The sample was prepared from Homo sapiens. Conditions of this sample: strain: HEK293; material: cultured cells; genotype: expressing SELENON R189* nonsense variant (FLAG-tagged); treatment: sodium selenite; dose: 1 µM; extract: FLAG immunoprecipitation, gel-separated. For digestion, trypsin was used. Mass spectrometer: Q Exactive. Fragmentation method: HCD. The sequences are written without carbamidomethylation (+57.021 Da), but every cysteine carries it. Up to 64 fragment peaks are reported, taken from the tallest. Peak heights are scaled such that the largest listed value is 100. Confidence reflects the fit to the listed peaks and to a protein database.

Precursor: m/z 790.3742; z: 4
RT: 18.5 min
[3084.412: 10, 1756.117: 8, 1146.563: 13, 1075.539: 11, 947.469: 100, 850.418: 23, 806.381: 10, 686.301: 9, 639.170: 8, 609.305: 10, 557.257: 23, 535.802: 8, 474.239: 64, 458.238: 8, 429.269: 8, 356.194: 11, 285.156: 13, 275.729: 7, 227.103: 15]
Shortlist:
1. GMPETTQPDKQCGQVAAAAAAQPPASHGPER [uncertain]
Fragment ions: PE internal 227.103; GQV internal 285.156; GQVA internal 356.194; y4 458.238; y9^2 474.239; PETTQ internal 557.257; y12^2 609.305; y8 850.418; y9 947.469; y10 1075.539; y11 1146.563; y30-NH3 3084.412